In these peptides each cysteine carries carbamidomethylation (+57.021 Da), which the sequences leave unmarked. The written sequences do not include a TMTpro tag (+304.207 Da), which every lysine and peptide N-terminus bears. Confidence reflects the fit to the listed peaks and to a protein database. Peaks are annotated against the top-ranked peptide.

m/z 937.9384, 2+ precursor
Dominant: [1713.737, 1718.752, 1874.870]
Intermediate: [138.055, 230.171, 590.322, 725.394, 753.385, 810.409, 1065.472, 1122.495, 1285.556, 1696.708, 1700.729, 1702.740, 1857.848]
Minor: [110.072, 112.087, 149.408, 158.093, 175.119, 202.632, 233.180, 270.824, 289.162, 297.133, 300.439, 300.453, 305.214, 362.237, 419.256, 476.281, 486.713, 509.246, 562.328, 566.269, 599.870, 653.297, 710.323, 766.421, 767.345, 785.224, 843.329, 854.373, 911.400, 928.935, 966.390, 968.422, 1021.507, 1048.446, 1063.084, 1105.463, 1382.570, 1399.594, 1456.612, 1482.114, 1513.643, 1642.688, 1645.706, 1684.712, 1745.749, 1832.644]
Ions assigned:
175.119	y1 +R
289.162	y3 +GG
509.246	y5 +GY
566.269	y6 +G
653.297	y7 +S
710.323	y8 +G
767.345	y9 +G
854.373	y10 +S
911.400	y11 +G
968.422	y12 +G
1065.472	y13 +P
1122.495	y14 +G
1285.556	y15 +Y
1399.594	y16 +N
1456.612	y17 +G
1513.643	y18 +G
362.237	b1 +G
419.256	b2 +G
476.281	b3 +G
590.322	b4 +N
753.385	b5 +Y
810.409	b6 +G
1021.507	b9 +PGG
158.093	y1-NH3
1048.446	y13-NH3
1105.463	y14-NH3
1382.570	y16-NH3
562.328	a4
725.394	a5
928.935	prec-H2O^2
1874.870	prec
112.087	imm(R-NH3)
305.214	tag ion
Matches: {"GGGNYGPGGSGGSGGYGGR": "firm, 99%"}
Modified residues: only the fixed ones
Elemental formula: C71[13C]7H116N24[15N]2O28
Theoretical neutral mass: 1873.8628 Da
Intensity explained: 42%
Backbone bonds with an ion: 16 of 18
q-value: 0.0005
Protein match: Heterogeneous nuclear ribonucleoproteins A2/B1 (HNRNPA2B1, P22626)
Residues: 332-350
Organism: Homo sapiens
Precursor neutral mass: 1873.862 Da
Termini: one end was not made by the enzyme
Order not shown by the fragments: G15-Y16

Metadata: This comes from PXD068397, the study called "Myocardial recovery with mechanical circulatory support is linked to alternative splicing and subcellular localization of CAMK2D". The sample was prepared from Homo sapiens. The peptides result from digestion with trypsin. The mass spectrometer used for acquisition was Q Exactive HF-X. The peak lists were processed by MaxQuant, which moves fragments of known charge to their 1+ m/z.